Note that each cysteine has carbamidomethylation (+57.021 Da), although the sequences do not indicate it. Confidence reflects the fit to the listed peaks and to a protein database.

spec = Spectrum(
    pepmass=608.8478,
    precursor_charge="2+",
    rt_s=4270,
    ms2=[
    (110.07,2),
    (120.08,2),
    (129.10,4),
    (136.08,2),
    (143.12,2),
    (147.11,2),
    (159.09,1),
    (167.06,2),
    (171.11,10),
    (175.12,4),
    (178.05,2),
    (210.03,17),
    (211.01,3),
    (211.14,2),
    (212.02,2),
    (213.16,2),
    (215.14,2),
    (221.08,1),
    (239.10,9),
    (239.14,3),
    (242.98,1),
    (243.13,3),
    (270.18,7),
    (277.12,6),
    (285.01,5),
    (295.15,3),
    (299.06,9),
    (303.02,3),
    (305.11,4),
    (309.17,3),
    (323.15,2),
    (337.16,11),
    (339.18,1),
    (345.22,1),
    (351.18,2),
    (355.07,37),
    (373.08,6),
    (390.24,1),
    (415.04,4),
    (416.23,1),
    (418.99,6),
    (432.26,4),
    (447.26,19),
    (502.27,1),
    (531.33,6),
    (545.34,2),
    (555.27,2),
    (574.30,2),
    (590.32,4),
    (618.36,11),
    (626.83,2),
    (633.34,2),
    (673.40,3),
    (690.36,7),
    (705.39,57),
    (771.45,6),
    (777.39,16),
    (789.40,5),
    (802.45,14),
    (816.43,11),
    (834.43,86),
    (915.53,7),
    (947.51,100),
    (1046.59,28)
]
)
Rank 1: VAVLESSVSGLR
Conf.: secure
Runners-up: -
Chemical formula: C52H93N15O18
Theoretical neutral mass: 1215.6823 Da
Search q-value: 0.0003
Species: Chlamydomonas reinhardtii
Residues the ladder does not order: V1-A2, G10-L11
Peak labels: {"a(2)": 143.12, "b(2)": 171.11, "y(1)": 175.12, "int. VL": 213.16, "int. LE-28": 215.14, "int. LE": 243.13, "b(3)": 270.18, "y(3)": 345.22, "y(4)": 432.26, "y(5)": 531.33, "y(6)": 618.36, "y(7)": 705.39, "y(8)-18": 816.43, "y(8)": 834.43, "y(9)": 947.51, "y(10)": 1046.59}

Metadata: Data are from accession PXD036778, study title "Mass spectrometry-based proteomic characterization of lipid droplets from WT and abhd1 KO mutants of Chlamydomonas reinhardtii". The sample was obtained from Chlamydomonas reinhardtii. The sample: material: isolated lipid droplets; treatment: nitrogen starvation; genotype: wild type. Enzyme: trypsin. Source instrument: Q Exactive HF.